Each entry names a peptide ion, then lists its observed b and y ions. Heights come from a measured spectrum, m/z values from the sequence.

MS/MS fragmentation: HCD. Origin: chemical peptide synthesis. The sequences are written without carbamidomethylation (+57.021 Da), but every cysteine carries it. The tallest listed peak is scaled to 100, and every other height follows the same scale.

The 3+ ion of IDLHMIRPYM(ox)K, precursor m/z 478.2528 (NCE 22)
147.113 4 y1+
229.118 23 b2+
342.202 2 b3+
355.686 2 y5++
412.228 4 y6++
440.247 4 b7++
477.749 37 y7++
479.261 3 b4+
546.278 40 y8++
554.264 2 y4+
570.305 2 b9++
602.820 75 y9++
610.302 2 b5+
643.823 8 b10++
660.334 100 y10++
710.365 1 y5+
823.449 2 y6+
954.490 2 y7+

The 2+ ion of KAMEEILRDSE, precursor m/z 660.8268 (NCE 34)
148.060 7 y1+
200.139 28 b2+
235.092 4 y2+
331.180 14 b3+
460.222 7 b4+
486.271 7 b8++
506.221 25 y4+
543.784 14 b9++
561.261 4 y9++
587.300 7 b10++
589.265 7 b5+
619.305 39 y5+
702.349 5 b6+
732.389 44 y6+
815.433 5 b7+
861.431 63 y7+
990.474 60 y8+
1121.514 100 y9+
1192.551 98 y10+

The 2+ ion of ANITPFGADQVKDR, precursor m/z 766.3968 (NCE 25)
175.119 4 y1+
186.087 18 b2+
290.146 1 y2+
299.171 20 b3+
400.219 43 b4+
418.241 3 y3+
566.791 66 y10++
617.315 40 y11++
644.340 3 b6+
645.368 8 y5+
673.857 13 y12++
730.878 4 y13++
760.395 5 y6+
772.399 1 b8+
831.432 5 y7+
887.426 1 b9+
888.453 11 y8+
1035.522 4 y9+
1114.553 2 b11+
1132.575 100 y10+
1233.622 15 y11+
1346.706 1 y12+
1357.675 2 b13+

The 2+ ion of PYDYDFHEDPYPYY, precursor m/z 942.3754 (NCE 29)
182.081 4 y1+
261.123 75 b2+
345.145 33 y2+
376.150 19 b3+
442.197 100 y3+
539.214 2 b4+
591.722 26 b9++
605.261 5 y4+
640.249 19 b10++
654.241 8 b5+
702.313 7 y5+
721.780 14 b11++
770.307 8 b12++
801.309 4 b6+
817.340 2 y6+
938.368 11 b7+
1067.411 16 b8+
1083.442 3 y8+
1182.438 49 b9+
1230.510 4 y9+
1279.490 8 b10+
1345.537 5 y10+
1442.554 57 b11+
1508.600 2 y11+
1623.627 5 y12+
1786.691 2 y13+

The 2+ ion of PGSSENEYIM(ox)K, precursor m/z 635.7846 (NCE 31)
147.113 38 y1+
155.081 71 b2+
242.114 44 b3+
294.148 100 y2+
329.146 13 b4+
407.232 35 y3+
458.188 23 b5+
515.232 2 y8++
558.747 2 y9++
570.296 36 y4+
572.231 13 b6+
699.338 13 y5+
701.274 38 b7+
813.381 31 y6+
864.337 47 b8+
942.424 18 y7+
977.421 35 b9+
1029.456 22 y8+
1116.488 32 y9+
1124.456 6 b10+
1173.509 64 y10+

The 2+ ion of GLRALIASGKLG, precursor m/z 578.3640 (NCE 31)
189.123 12 y2+
317.218 6 y3+
327.214 3 b3+
374.240 4 y4+
398.251 2 b4+
461.272 3 y5+
484.306 14 b10++
511.335 8 b5+
540.848 100 b11++
624.419 23 b6+
645.393 1 y7+
695.456 28 b7+
782.488 29 b8+
829.514 1 y9+
839.510 52 b9+
967.605 20 b10+

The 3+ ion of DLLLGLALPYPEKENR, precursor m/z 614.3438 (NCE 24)
229.118 23 b2+
289.162 1 y2+
342.202 30 b3+
386.701 1 y6++
455.286 7 b4+
512.308 3 b5+
516.759 10 y8++
573.301 11 y9++
608.820 20 y10++
625.392 2 b6+
665.362 12 y11++
693.872 100 y12++
696.429 2 b7+
750.414 62 y13++
772.395 2 y6+
806.956 28 y14++
1032.511 9 y8+

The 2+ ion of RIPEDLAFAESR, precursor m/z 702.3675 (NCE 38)
175.119 37 y1+
262.151 100 y2+
270.192 19 b2+
462.231 9 y4+
496.288 10 b4+
609.299 9 y5+
611.315 79 b5+
680.336 13 y6+
724.399 10 b6+
793.420 69 y7+
795.436 28 b7+
908.447 23 y8+
942.504 18 b8+
1013.541 16 b9+
1037.490 14 y9+
1134.543 92 y10+
1142.584 27 b10+
1247.627 30 y11+